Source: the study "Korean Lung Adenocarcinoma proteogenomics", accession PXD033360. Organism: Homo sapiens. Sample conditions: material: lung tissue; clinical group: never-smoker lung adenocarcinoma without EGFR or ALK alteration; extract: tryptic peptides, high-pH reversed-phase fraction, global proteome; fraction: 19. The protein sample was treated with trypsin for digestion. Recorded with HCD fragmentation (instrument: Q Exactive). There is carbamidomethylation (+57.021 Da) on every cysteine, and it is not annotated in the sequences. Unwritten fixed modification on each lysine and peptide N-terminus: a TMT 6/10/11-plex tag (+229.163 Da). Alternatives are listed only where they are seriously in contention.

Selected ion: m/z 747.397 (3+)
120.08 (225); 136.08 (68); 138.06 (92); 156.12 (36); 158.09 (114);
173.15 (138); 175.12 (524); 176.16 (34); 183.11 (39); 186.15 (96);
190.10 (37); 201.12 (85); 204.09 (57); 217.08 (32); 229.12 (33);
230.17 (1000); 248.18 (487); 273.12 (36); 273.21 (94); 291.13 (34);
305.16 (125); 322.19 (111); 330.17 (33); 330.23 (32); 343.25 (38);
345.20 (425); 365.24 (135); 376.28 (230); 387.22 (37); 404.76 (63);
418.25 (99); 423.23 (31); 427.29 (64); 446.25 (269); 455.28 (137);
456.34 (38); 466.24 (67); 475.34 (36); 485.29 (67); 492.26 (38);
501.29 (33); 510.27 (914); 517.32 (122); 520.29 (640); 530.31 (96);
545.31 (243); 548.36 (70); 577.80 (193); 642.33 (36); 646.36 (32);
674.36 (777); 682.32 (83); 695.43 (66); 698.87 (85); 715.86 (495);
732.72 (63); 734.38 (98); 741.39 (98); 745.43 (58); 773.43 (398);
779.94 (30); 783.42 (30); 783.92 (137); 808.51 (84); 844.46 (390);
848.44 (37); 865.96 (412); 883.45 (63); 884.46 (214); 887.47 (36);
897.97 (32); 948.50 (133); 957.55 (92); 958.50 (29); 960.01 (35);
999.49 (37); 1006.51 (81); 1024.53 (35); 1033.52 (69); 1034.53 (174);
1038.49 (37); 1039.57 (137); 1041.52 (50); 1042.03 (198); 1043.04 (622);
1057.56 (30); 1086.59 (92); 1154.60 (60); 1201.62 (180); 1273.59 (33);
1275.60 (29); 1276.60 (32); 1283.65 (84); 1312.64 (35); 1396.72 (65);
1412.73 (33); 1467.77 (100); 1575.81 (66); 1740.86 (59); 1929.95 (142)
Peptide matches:
1. DTVEVALEDKGDSTFR | 0.99
Elemental formula: C91[13C]8H160N22[15N]2O34; Matched intensity: 64%; Bond coverage: 14 of 15; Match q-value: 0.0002; From protein: Filamin-C (FLNC, Q14315); Position in protein: 422-437; Species: Homo sapiens; Precursor neutral mass: 2239.169 Da; Order taken from the database: G11-D12
Assignments:
y1	175.12
y2	322.19
y3	423.23
y4	510.27
y6	682.32
y7	1039.57
y7^2	520.29
y8	1154.60
y8^2	577.80
y9	1283.65
y9^2	642.33
y10	1396.72
y10^2	698.87
y11	1467.77
y11^2	734.38
y12^2	783.92
y13^2	848.44
y14^2	897.97
y15^2	948.50
b1	345.20
b2	446.25
b3	545.31
b4	674.36
b5	773.43
b6	844.46
b7	957.55
b8	1086.59
b9	1201.62
b10^2	779.94
b12^2	865.96
b14^2	960.01
y1-NH3	158.09
y2-NH3	305.16
y4-H2O	492.26
b15-H2O^2	1024.53
a2	418.25
a3	517.32
a4	646.36
a5	745.43
prec-H2O^3	741.39
TV-H2O internal	183.11
TV internal	201.12
VE internal	229.12
TVE internal	330.17
DKG internal	530.31
F immonium	120.08
cleaved tag	230.17